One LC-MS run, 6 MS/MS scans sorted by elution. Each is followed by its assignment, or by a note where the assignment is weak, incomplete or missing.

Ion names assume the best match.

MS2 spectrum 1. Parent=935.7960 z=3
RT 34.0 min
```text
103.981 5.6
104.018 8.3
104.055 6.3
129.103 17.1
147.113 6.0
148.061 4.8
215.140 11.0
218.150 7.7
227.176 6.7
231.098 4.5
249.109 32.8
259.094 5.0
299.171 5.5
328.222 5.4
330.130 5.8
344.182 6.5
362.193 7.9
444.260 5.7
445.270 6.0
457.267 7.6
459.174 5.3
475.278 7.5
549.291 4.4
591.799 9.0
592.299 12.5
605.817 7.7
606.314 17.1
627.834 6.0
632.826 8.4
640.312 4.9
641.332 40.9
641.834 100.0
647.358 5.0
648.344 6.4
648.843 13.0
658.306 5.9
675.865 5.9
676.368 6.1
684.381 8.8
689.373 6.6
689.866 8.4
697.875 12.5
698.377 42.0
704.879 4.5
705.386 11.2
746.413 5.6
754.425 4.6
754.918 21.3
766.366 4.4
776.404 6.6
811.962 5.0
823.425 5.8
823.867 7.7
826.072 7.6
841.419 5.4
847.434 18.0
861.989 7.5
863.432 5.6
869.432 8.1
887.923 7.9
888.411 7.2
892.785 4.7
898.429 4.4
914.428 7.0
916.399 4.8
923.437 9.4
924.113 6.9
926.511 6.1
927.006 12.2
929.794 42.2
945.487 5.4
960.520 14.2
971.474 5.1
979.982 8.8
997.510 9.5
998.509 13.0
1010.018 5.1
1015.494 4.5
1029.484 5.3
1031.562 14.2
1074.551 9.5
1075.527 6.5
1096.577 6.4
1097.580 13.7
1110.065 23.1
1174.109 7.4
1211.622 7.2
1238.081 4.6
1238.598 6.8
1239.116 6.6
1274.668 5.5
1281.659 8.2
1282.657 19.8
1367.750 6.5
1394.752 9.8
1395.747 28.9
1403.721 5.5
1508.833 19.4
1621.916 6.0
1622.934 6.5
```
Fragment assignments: 147.113 = y1 +K, 218.150 = y2 +A, 445.270 = y4 +NL, 647.358 = y6 +MA, 776.404 = y7 +E, 847.434 = y8 +A, 960.520 = y9 +I, 1031.562 = y10 +A, 1274.668 = y12 +DK, 1403.721 = y13 +E, 823.425 = y15++ +NK, 945.487 = y17++ +IM, 1010.018 = y18++ +E, 1074.551 = y19++ +E, 1110.065 = y20++ +A, 1174.109 = y21++ +K, 892.785 = y24+++ +AEE, 330.130 = b3 +EAE, 459.174 = b4 +E, 658.306 = b6 +KA, 916.399 = b8 +EE, 1029.484 = b9 +I, 823.867 = b14++, 887.923 = b15++ +K, 923.437 = b16++ +A, 979.982 = b17++ +I, 1015.494 = b18++ +A, 1238.081 = b22++, 129.103 = y1-H2O, 914.428 = b16-H2O++, 971.474 = b17-NH3++, 929.794 = parent-H2O+++, 299.171 = int ANL, 104.055 = imm M
Proposed sequence: EAEEKAEEIMNKEDKAIAEMANLAK, firm
Elemental formula: C117H197N31O44S2 | Protein: A1A0 ATPase, subunit H (atpH, Q6LYF3)
Probable second peptide in the scan: VTSRPGQDGVVNAILLTE, charge 2, m/z 935.01; its peaks: 148.061 = y1, 249.109 = y2, 362.193 = y3, 444.260 = b4, 475.278 = y4, 841.419 = b8, 997.510 = b10, 1096.577 = b11, 1281.659 = b13, 1394.752 = b14

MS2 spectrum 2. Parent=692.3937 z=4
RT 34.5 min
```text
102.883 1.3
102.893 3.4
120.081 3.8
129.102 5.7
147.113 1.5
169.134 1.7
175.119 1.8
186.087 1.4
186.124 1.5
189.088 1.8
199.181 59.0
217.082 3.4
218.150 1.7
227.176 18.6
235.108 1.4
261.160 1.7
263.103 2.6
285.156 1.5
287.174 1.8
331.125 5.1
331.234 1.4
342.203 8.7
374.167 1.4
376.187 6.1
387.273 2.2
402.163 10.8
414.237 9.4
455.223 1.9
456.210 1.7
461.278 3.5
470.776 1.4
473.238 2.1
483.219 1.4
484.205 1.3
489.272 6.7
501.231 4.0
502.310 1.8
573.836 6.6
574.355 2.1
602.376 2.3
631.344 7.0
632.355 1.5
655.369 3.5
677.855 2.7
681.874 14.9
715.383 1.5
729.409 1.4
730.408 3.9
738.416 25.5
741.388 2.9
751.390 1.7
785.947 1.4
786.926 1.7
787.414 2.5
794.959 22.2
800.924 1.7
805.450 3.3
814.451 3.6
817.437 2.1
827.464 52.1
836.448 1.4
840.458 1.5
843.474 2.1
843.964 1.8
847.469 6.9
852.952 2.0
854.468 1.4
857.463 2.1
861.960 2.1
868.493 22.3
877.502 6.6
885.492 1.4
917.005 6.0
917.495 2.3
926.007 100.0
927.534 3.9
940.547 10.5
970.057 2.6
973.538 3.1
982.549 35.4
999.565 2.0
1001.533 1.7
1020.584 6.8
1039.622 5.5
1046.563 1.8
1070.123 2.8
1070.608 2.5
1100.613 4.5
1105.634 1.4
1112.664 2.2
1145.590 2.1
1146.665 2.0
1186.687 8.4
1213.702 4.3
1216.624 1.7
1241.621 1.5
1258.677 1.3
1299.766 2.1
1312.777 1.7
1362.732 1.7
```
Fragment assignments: 175.119 = y1 +R, 387.273 = y3 +VI, 631.344 = y5 +ED, 730.408 = y6 +V, 827.464 = y7 +P, 414.237 = y7++, 940.547 = y8 +I, 470.776 = y8++, 1039.622 = y9 +V, 1186.687 = y10 +F, 1299.766 = y11 +I, 877.502 = y16++, 970.057 = y18++ +GK, 1020.584 = y19++ +T, 1070.123 = y20++ +V, 1105.634 = y21++ +A, 847.469 = y24+++ +SEN, 227.176 = b2 +LI, 868.493 = y16-H2O++, 199.181 = a2, 285.156 = int NAV, 287.174 = int TGK, 331.125 = int SEN, 402.163 = int SENA, 455.223 = int PGDGK, 120.081 = imm F
Proposed sequence: LISENAVTGKPGDGKIFVIPVEDVIR, firm
Elemental formula: C125H208N32O38 | Protein: Nitrogen regulatory protein P-II (glnB, Q6M151)
Probable second peptide in the scan: ILDFLITDGRKPFTEIAK, charge 3, m/z 693.06; its peaks: 147.113 = y1, 218.150 = y2, 331.234 = y3, 342.203 = b3, 489.272 = b4, 805.450 = y7, 1146.665 = y10

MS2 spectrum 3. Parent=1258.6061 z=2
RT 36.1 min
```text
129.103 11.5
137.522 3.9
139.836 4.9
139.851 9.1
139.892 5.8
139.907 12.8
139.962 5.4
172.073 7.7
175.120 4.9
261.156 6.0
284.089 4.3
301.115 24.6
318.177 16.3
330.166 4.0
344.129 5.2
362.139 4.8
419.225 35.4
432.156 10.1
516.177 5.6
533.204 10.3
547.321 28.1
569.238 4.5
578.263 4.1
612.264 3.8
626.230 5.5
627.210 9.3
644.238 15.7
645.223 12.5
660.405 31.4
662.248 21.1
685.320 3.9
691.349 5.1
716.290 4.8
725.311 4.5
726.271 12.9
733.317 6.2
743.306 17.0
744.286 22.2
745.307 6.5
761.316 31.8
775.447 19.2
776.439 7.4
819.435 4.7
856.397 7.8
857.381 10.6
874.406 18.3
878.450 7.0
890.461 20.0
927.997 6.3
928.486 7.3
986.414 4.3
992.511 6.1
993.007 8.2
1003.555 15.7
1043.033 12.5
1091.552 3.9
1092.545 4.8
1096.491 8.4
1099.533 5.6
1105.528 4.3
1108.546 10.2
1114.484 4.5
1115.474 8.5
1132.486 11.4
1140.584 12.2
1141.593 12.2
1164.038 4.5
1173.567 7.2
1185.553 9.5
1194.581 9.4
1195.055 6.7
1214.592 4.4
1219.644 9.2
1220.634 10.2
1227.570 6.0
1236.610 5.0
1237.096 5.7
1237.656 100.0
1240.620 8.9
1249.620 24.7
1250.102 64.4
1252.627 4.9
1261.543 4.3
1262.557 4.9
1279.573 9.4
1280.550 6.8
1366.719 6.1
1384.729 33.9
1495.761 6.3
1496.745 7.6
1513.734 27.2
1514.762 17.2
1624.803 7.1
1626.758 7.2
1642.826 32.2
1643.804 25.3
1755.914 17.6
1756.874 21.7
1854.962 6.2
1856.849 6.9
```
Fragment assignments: 261.156 = y2 +NK, 318.177 = y3 +G, 419.225 = y4 +T, 547.321 = y5 +K, 660.405 = y6 +I, 890.461 = y8 +DD, 1003.555 = y9 +L, 1237.656 = y11 +PH, 1384.729 = y12 +F, 1642.826 = y14 +EE, 1755.914 = y15 +I, 878.450 = y15++, 1854.962 = y16 +V, 927.997 = y16++, 992.511 = y17++ +E, 1043.033 = y18++ +T, 1108.546 = y19++ +M, 172.073 = b2 +GN, 301.115 = b3 +E, 432.156 = b4 +M, 533.204 = b5 +T, 662.248 = b6 +E, 761.316 = b7 +V, 874.406 = b8 +I, 1132.486 = b10 +EE, 1279.573 = b11 +F, 1626.758 = b14 +PHL, 1185.553 = b21++, 129.103 = y1-H2O, 1219.644 = y11-H2O, 1220.634 = y11-NH3, 1366.719 = y12-H2O, 1495.761 = y13-H2O, 1496.745 = y13-NH3, 1624.803 = y14-H2O, 1099.533 = y19-H2O++, 284.089 = b3-NH3, 516.177 = b5-NH3, 644.238 = b6-H2O, 645.223 = b6-NH3, 743.306 = b7-H2O, 744.286 = b7-NH3, 856.397 = b8-H2O, 857.381 = b8-NH3, 986.414 = b9-NH3, 1114.484 = b10-H2O, 1115.474 = b10-NH3, 1261.543 = b11-H2O, 733.317 = a7, 1250.102 = parent-NH3++, 330.166 = int TEV, 344.129 = int EMT-H2O, 362.139 = int EMT, 578.263 = int PHLDD, 993.007 = y17++ M+1, 1262.557 = b11-H2O M+1
Proposed sequence: GNEMTEVIEEFPHLDDIKTGNK, firm
Elemental formula: C108H170N28O39S | Protein: A-type ATP synthase subunit A (atpA, Q6LYE7)

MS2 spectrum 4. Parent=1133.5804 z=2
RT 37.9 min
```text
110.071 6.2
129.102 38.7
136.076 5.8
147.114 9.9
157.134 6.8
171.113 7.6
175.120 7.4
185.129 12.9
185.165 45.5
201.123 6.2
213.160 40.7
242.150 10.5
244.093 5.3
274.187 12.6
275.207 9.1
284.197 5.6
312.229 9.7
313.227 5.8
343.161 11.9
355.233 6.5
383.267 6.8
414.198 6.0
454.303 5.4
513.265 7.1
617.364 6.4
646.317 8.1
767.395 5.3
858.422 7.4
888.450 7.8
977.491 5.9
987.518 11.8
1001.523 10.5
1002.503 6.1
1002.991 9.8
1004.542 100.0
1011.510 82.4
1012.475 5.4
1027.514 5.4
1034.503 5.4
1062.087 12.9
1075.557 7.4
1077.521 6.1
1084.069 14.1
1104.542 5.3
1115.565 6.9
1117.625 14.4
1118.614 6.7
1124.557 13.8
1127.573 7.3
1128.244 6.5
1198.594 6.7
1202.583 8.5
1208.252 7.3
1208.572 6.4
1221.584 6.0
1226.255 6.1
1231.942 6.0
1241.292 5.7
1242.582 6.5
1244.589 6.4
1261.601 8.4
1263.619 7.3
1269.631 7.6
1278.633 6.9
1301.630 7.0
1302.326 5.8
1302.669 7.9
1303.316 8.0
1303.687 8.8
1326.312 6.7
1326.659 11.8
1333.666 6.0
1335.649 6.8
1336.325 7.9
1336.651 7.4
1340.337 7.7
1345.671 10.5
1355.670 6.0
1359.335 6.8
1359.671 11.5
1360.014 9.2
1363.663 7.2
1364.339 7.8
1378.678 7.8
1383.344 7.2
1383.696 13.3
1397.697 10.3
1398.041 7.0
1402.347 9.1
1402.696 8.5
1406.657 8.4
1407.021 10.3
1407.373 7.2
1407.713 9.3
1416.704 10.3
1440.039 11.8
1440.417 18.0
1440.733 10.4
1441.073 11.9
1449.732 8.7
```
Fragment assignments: 175.120 = y1 +R, 646.317 = y6, 888.450 = y8 +IE, 1001.523 = y9 +I, 1011.510 = y19++, 1378.678 = b13, 1301.630 = y12-NH3, 1002.503 = y19-H2O++, 1002.991 = y19-NH3++, 1124.557 = parent-H2O++, 110.071 = imm H
Proposed sequence: IMPGIHQNGGM(ox)IIIEGDIEGR, fair; alternatively IM(ox)PGIHQNGGMIIIEGDIEGR, speculative
Same sequence; the site is what is uncertain.
Protein: Tungsten-containing formylmethanofuran dehydrogenase 2 subunit C (fwdC, P0CW43)

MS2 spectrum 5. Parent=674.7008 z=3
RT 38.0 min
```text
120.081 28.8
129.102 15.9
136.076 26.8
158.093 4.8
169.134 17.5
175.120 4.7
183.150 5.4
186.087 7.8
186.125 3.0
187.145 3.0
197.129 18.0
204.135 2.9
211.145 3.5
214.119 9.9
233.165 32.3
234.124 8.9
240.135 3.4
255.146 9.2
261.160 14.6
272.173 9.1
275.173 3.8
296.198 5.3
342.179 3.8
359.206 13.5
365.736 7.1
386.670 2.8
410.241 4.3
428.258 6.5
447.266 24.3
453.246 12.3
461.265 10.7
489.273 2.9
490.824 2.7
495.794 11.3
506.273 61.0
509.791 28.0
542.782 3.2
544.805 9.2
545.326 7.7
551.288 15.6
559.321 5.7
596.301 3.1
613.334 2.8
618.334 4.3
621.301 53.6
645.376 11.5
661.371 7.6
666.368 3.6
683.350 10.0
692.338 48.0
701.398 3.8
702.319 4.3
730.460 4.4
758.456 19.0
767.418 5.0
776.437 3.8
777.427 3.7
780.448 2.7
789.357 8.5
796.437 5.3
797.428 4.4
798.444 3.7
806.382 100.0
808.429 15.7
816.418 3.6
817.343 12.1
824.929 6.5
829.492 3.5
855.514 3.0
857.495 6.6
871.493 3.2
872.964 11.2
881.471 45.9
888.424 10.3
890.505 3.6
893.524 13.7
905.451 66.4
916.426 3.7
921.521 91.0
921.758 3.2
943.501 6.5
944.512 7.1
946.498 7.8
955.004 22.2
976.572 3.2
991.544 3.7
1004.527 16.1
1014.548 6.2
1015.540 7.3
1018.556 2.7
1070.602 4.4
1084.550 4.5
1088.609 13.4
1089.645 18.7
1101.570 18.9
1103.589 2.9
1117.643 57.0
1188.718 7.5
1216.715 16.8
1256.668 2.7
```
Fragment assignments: 175.120 = y1 +R, 272.173 = y2 +P, 359.206 = y3 +S, 506.273 = y4 +F, 621.301 = y5 +D, 692.338 = y6 +A, 806.382 = y7 +N, 905.451 = y8 +V, 1004.527 = y9 +V, 1101.570 = y10 +P, 551.288 = y10++, 767.418 = y13++ +RLY, 824.929 = y14++ +D, 881.471 = y15++ +L, 955.004 = y16++ +F, 261.160 = b2 +IF, 489.273 = b4 +LD, 645.376 = b5 +R, 758.456 = b6 +L, 921.521 = b7 +Y, 461.265 = b7++, 509.791 = b8++ +P, 1117.643 = b9 +V, 559.321 = b9++, 1216.715 = b10 +V, 701.398 = b12++ +NA, 158.093 = y1-NH3, 255.146 = y2-NH3, 342.179 = y3-NH3, 789.357 = y7-NH3, 888.424 = y8-NH3, 1084.550 = y10-NH3, 542.782 = y10-NH3++, 816.418 = y14-NH3++, 872.964 = y15-NH3++, 946.498 = y16-NH3++, 233.165 = a2, 730.460 = a6, 893.524 = a7, 1089.645 = a9, 1188.718 = a10, 169.134 = int PV-CO, 186.087 = int NA, 186.125 = int VN-CO, 197.129 = int PV, 214.119 = int VN, 296.198 = int PVV, 410.241 = int PVVN, 120.081 = imm F, 136.076 = imm Y
Proposed sequence: IFLDRLYPVVNADFSPR, firm
Elemental formula: C95H144N24O25 | Protein: Iron-sulfur flavoprotein-related (MMP0500, Q6LZX3)

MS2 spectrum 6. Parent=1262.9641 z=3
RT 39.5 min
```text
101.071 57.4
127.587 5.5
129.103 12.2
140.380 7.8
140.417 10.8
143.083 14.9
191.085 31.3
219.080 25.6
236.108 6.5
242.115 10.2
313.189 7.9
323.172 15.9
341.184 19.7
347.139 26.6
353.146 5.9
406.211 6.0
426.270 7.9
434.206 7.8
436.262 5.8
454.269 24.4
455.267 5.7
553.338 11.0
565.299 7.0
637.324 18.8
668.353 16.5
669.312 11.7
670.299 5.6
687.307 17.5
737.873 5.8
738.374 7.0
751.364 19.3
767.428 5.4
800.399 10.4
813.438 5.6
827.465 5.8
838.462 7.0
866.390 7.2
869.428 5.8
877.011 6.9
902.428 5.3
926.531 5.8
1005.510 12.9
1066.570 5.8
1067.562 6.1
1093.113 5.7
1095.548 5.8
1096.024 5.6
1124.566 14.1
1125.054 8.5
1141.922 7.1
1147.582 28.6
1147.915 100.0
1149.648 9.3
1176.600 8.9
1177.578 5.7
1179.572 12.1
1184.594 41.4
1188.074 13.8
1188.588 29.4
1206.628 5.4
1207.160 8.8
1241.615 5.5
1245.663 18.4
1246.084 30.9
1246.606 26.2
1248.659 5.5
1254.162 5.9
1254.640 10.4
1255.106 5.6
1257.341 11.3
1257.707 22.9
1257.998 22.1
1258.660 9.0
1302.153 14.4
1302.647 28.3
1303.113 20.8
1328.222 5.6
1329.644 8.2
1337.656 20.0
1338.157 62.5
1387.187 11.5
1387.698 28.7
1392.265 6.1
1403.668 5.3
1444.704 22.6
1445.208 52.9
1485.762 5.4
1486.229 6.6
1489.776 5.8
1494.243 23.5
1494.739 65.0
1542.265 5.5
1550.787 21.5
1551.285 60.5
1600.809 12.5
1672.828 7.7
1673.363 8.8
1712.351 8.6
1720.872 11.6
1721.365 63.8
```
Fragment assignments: 637.324 = y5, 751.364 = y6 +N, 866.390 = y7 +D, 737.873 = y12++, 1095.548 = y19++, 1188.074 = y21++ +QG, 1302.153 = y23++ +ID, 1337.656 = y24++ +A, 1387.187 = y25++ +V, 1444.704 = y26++ +D, 1494.243 = y27++ +V, 1550.787 = y28++ +I, 1720.872 = y32++, 1147.582 = y32+++, 219.080 = b2 +SM, 347.139 = b3 +Q, 687.307 = b7, 800.399 = b8 +I, 1184.594 = b12, 129.103 = y1-H2O, 1179.572 = y21-NH3++, 1542.265 = y28-NH3++, 1712.351 = y32-NH3++, 669.312 = b7-H2O, 670.299 = b7-NH3, 191.085 = a2, 242.115 = int PGS, 341.184 = int PGSV, 454.269 = int PGSVI, 553.338 = int PGSVIV, 101.071 = imm Q, 738.374 = y12++ M+1, 1147.915 = y32+++ M+1, 1302.647 = y23++ M+1, 1387.698 = y25++ M+1, 1445.208 = y26++ M+1, 1494.739 = y27++ M+1, 1551.285 = y28++ M+1
Proposed sequence: SMQPGSVIVDVAIDQGGSIETIDRITTHDNPTYEK, good
Elemental formula: C161H260N44O59S | Protein: Alanine dehydrogenase (ald, Q6LX40)

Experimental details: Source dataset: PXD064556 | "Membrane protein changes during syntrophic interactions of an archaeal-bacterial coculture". Species in the dataset: Nitratidesulfovibrio vulgaris str. Hildenborough and Methanococcus maripaludis S2. The sample: treatment: monoculture; material: whole cells; medium: CCMA medium, anaerobic, 37 °C; time: stationary phase. Proteins were digested with trypsin. Recorded with HCD fragmentation (instrument: Orbitrap Exploris 480).